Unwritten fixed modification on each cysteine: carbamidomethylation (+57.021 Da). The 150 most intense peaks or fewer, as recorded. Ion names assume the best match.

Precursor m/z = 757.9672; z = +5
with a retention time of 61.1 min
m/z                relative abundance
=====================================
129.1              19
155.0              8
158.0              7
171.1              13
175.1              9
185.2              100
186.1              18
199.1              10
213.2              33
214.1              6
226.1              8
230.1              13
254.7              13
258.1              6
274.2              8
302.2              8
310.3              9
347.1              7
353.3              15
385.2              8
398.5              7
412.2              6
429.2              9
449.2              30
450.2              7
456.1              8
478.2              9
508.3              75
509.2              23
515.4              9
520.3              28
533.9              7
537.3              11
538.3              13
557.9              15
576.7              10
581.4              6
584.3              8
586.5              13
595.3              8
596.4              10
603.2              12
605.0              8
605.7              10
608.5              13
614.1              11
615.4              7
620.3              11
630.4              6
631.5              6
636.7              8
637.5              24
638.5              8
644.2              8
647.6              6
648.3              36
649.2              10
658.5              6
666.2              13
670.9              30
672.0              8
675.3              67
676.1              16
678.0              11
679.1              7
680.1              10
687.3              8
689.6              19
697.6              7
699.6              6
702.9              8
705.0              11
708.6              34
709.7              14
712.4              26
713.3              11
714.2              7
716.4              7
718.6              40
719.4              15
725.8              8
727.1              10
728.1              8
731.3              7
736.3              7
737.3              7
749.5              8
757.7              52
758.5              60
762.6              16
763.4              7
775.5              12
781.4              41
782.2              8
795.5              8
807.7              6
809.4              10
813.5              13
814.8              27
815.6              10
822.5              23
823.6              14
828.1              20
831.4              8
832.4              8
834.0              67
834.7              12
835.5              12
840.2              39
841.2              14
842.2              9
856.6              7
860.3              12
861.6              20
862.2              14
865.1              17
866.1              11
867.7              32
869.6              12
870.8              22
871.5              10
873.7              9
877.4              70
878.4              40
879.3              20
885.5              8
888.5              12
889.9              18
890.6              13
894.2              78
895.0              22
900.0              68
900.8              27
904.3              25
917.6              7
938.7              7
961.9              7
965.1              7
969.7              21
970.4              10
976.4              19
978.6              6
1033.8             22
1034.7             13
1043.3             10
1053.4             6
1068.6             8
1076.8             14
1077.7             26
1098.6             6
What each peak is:
* 175.1 = y(1)
* 185.2 = a(2)
* 213.2 = b(2)
* 274.2 = y(2)
* 310.3 = b(3)
* 508.3 = y(4)
* 509.2 = y(4) 13C
* 637.5 = y(5)
* 638.5 = y(5) 13C
* 708.6 = y(6)
* 709.7 = y(6) 13C
* 718.6 = y(19)³⁺
* 781.4 = y(21)³⁺
* 822.5 = y(7)
* 823.6 = y(7) 13C
* 834.0 = y(23)³⁺
* 840.2 = y(14)²⁺
* 867.7 = y(24)³⁺
* 900.0 = y(25)³⁺
* 917.6 = b(9)
* 969.7 = y(8)
* 1033.8 = y(18)²⁺
* 1098.6 = y(9)
Interpretation: VIPGFM(ox)AQGGDPTGTGMSGSDKPNLKQEFNAEPHVR (confidence 65%); else VIPGFMAQGGDPTGTGM(ox)SGSDKPNLKQEFNAEPHVR (confidence 30%)
Same sequence; the site is what is uncertain.
Measured neutral mass: 3784.800 Da

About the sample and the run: The study's record names Rhizobium sp. Leaf68 and Sphingomonas sp. Leaf257. The digesting enzyme was trypsin. MS/MS on Orbitrap Fusion, fragmentation by HCD. Fragment m/z values are accurate only to about 0.5.